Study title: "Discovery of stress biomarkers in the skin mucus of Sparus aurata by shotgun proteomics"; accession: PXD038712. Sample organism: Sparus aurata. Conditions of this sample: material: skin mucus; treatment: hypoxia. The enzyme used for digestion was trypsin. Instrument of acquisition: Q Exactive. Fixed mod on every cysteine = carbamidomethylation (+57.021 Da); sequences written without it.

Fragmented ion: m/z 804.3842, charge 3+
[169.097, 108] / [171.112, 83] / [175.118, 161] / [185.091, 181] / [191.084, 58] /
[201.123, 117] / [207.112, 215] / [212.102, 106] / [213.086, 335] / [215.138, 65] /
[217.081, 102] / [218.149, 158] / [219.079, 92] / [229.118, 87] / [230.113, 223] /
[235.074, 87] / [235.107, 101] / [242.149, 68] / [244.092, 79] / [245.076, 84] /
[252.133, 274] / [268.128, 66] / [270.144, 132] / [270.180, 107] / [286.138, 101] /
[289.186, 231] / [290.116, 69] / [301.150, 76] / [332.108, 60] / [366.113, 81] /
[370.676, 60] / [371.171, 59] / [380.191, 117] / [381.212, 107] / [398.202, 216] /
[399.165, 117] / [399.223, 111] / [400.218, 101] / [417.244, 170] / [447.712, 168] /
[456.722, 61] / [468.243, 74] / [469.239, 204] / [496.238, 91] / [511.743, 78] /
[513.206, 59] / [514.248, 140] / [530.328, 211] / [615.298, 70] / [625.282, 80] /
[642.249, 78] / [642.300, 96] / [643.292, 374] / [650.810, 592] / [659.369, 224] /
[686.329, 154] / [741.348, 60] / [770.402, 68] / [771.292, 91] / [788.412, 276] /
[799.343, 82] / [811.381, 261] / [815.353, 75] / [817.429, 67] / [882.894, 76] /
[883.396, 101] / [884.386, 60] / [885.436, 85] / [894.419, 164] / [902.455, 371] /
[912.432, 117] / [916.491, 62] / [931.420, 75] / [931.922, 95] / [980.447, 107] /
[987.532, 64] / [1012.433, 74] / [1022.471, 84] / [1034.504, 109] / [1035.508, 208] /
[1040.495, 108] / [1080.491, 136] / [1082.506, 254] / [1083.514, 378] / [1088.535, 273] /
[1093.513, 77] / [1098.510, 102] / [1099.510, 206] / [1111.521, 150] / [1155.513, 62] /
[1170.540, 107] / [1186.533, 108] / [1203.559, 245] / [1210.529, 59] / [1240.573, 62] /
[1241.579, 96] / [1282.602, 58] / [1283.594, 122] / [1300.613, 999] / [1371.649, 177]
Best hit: LGVEDEPATQAPDWNEELQAAK
Estimated confidence: very high
Modified residues: none
Molecular formula: C104H159N27O39
Intensity explained: 69%
Cleavages seen: 18 of 21
Protein: Clustered mitochondria protein homolog (si:ch211-166a6.5, A0A671VX12)
Organism: Sparus aurata
Peak assignments: [(1300.613, "y11"), (650.810, "y11++"), (643.292, "b6"), (902.455, "y8"), (213.086, "int(PD)"), (788.412, "y7"), (252.133, "int(PAT-H2O)"), (1088.535, "y9"), (811.381, "b8"), (1203.559, "y10"), (289.186, "y3"), (659.369, "y6"), (230.113, "int(TQ)"), (398.202, "int(PATQ)"), (530.328, "y5"), (469.239, "int(PATQA)"), (185.091, "int(PD-CO)"), (1371.649, "y12"), (417.244, "y4"), (894.419, "b9-H2O"), (218.149, "y2"), (686.329, "y12++"), (1111.521, "b11"), (514.248, "b5"), (270.144, "int(PAT)"), (1283.594, "y11-NH3"), (399.165, "int(PDW)"), (912.432, "b9"), (201.123, "y2-NH3"), (399.223, "b4"), (1186.533, "y10-NH3"), (169.097, "int(PA)"), (1040.495, "b10"), (270.180, "b3"), (381.212, "b4-H2O"), (212.102, "int(TQ-H2O)"), (217.081, "int(ED-CO)"), (286.138, "int(GVE)"), (400.218, "y4-NH3"), (642.300, "y11-NH3++"), (496.238, "b5-H2O"), (771.292, "int(PDWNEE)"), (229.118, "int(VE)"), (885.436, "y8-NH3"), (1022.471, "b10-H2O"), (245.076, "int(ED)"), (171.112, "b2"), (625.282, "b6-H2O"), (244.092, "int(NE)"), (642.249, "int(PDWNE)"), (1093.513, "b11-H2O"), (301.150, "int(ATQ)"), (615.298, "a6"), (242.149, "int(LQ)"), (770.402, "y7-H2O"), (268.128, "int(GVE-H2O)"), (741.348, "y13-H2O++"), (513.206, "int(PDWN)"), (1282.602, "y11-H2O")]